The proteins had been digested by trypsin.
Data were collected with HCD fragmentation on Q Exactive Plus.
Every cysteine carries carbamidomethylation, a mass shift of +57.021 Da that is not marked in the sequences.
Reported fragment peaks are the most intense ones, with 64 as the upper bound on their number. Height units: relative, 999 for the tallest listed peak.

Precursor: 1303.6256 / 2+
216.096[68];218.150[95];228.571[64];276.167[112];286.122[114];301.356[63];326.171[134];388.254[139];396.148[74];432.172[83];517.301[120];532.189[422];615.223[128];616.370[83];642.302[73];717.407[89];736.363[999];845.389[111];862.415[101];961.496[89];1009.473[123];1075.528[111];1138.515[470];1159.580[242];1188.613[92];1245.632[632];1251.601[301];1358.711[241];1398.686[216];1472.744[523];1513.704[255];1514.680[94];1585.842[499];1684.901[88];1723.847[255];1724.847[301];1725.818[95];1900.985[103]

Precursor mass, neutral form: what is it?
2605.237 Da, obtained as 2 × (m/z − 1.00728).

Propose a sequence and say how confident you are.
1. ASMPGMMDTVLNLGLNDETVEGLAK	near certain, 99%

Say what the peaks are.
{"218.150": "y2 +AK", "388.254": "y4 +GL", "517.301": "y5 +E", "616.370": "y6 +V", "717.407": "y7 +T", "961.496": "y9 +DE", "1075.528": "y10 +N", "1188.613": "y11 +L", "1245.632": "y12 +G", "1358.711": "y13 +L", "1472.744": "y14 +N", "1585.842": "y15 +L", "1684.901": "y16 +V", "1900.985": "y18 +DT", "1513.704": "b15-H2O", "1514.680": "b15-NH3", "286.122": "MPG internal", "532.189": "PGMMD internal"}

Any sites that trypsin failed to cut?
No site was missed.

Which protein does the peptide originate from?
Pyruvate, phosphate dikinase (CCNA_01538, A0A0H3C7L8), residues 108 to 132.

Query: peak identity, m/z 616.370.
The peak at m/z 616.370 belongs to y6, i.e. the last 6 residues (VEGLAK), charge 1+.